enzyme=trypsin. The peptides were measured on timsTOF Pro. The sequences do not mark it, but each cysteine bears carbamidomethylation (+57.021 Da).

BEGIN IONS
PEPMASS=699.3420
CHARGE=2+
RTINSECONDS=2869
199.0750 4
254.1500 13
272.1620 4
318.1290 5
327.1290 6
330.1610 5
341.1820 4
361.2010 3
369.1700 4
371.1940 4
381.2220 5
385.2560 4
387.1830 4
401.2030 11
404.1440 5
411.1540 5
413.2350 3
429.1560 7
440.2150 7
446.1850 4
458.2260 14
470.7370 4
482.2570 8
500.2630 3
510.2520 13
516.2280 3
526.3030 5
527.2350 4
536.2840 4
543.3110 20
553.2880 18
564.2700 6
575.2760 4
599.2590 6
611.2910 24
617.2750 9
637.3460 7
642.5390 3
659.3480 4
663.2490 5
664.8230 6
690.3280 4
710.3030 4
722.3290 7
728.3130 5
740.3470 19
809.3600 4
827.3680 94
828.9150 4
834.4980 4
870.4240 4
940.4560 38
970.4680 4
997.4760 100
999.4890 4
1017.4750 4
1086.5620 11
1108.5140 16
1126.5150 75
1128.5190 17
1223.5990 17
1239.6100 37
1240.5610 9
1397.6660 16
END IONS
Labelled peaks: 254.15 (b3-H2O), 272.16 (b3), 318.13 (internal SET), 401.20 (b4), 440.22 (b5-H2O), 458.23 (b5), 470.74 (y8^2), 510.25 (y4), 553.29 (b6-H2O), 690.33 (prec-H2O^2), 722.33 (y6-H2O), 740.35 (y6), 809.36 (y7-H2O), 827.37 (y7), 870.42 (b9-H2O), 940.46 (y8), 997.48 (y9), 1017.48 (b10), 1108.51 (y10-H2O), 1126.52 (y10), 1239.61 (y11)
Top candidate: ASIEGISETEFSK - 0.99
Formula: C60H96N14O24; Bond coverage: 8 of 12; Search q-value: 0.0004